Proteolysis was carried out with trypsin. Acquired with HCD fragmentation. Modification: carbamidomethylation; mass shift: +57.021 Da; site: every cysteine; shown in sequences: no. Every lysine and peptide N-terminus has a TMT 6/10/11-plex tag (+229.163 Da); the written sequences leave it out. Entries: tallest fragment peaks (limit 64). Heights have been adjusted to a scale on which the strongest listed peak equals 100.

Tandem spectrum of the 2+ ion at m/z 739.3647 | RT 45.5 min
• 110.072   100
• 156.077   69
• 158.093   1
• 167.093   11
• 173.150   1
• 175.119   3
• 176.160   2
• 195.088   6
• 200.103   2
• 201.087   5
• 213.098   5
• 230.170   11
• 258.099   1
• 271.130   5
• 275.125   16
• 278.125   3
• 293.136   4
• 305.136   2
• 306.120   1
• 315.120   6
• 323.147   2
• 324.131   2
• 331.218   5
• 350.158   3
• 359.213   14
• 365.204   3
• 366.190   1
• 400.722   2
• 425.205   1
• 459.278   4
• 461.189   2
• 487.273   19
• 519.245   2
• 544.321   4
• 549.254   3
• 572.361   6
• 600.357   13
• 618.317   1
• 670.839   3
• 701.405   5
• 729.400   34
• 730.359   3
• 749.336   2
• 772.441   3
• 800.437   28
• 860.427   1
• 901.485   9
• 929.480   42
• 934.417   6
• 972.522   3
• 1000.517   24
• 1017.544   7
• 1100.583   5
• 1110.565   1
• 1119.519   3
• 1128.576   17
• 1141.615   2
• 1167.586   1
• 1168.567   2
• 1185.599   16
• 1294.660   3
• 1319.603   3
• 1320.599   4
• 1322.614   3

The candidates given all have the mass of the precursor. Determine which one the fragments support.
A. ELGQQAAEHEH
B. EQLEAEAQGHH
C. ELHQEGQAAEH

Option B, EQLEAEAQGHH.

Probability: 99%
Matched peaks:
| m/z | ion |
|---|---|
| 110.072 | Imm-H |
| 156.077 | y1 |
| 929.480 | b6 |
| 729.400 | b4 |
| 800.437 | b5 |
| 1000.517 | b7 |
| 487.273 | b2 |
| 1128.576 | b8 |
| 275.125 | y2-H2O |
| 1185.599 | b9 |
| 359.213 | b1 |
| 600.357 | b3 |
| 167.093 | int GH-CO |
| 230.170 | tag ion |
| 901.485 | a6 |
| 572.361 | a3 |
| 195.088 | int GH |
| 331.218 | a1 |
| 701.405 | a4 |
| 201.087 | int EA |
| 1100.583 | a8 |
| 459.278 | a2 |
| 293.136 | y2 |
| 350.158 | y3 |
| 730.359 | precursor-H2O++ |
| 972.522 | a7 |
| 549.254 | y5 |
| 772.441 | a5 |
| 1119.519 | y10 |
| 461.189 | y4-NH3 |
| 323.147 | int QGH |
| 1168.567 | b9-NH3 |
| 200.103 | int AQ |
| 749.336 | y7 |
| 1167.586 | b9-H2O |
| 1110.565 | b8-H2O |